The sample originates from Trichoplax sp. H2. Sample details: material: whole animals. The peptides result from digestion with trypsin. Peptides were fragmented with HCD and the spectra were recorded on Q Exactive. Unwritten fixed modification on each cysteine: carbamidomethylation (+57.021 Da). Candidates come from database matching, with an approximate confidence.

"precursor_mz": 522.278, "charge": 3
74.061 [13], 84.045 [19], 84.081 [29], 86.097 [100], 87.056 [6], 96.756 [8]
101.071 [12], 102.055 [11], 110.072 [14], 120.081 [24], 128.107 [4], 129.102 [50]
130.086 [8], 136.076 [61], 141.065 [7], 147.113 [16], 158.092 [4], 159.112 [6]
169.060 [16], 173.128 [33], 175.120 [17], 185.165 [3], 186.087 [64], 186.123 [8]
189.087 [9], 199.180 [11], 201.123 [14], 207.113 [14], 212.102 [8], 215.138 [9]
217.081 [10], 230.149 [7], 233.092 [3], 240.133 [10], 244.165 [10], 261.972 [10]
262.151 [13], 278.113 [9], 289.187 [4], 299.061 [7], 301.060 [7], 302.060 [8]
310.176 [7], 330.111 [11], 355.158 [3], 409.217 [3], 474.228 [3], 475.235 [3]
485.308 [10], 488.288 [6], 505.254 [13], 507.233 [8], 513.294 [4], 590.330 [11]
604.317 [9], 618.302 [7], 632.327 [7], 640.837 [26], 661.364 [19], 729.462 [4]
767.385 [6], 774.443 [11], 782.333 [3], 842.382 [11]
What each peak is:
m/z 74.06: immonium T
m/z 86.10: immonium L/I
m/z 87.06: immonium N
m/z 110.07: immonium H
m/z 158.09: a2+
m/z 169.06: b2-NH3+
m/z 175.12: y1+
m/z 186.09: b2+
m/z 262.15: y2+
m/z 409.22: TGHL internal
m/z 507.23: PNTGH internal
m/z 590.33: y6+
m/z 632.33: y13-NH3++
m/z 640.84: y13++
m/z 661.36: y7+
m/z 774.44: y8+
Putative IDs:
  ANVPNTGHLAGALSSR (probable)
Formula: C65H109N23O22; Theoretical neutral mass: 1563.8118 Da; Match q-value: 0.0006; Measured neutral mass: 1563.812 Da; Order not fixed by the main ion series: A1-N2, P4-H8, G11-S14